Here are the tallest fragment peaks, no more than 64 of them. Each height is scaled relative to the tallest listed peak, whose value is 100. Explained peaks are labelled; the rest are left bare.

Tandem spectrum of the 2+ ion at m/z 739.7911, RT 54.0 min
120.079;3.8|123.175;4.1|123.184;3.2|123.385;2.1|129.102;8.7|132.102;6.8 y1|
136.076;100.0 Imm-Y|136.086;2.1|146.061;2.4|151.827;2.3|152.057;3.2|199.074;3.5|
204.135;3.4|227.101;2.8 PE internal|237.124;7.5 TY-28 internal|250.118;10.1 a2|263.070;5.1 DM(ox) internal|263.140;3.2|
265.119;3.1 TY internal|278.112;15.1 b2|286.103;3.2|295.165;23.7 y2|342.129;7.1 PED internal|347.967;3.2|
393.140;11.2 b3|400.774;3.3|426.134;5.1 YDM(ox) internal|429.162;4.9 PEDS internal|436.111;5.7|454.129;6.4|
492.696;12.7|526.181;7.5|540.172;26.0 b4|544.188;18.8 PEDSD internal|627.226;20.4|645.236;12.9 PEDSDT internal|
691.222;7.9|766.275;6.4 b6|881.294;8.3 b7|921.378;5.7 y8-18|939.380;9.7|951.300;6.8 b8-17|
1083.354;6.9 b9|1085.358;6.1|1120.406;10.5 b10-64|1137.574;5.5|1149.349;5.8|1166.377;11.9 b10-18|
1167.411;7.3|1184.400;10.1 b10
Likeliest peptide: NYDM(ox)PEDSDTYL [99%]
Mods: oxidation on M4; Calculated monoisotopic mass: 1477.5555 Da; Intensity explained: 69%; Bonds covered: 8 of 11; Stretches of unproven order: N1-Y2, P5-E6, S8-D9

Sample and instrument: The sample is from Homo sapiens. Recorded for this sample: strain: C1R.B*35:01; material: B-lymphoblastoid cells; genotype: transfected with HLA-B*35:01; treatment: uninfected; extract: HLA class I peptides immunopurified with W6/32 antibody; fraction: pool 9. Sample preparation did not include digestion with a protease. Instrument of acquisition: Q Exactive.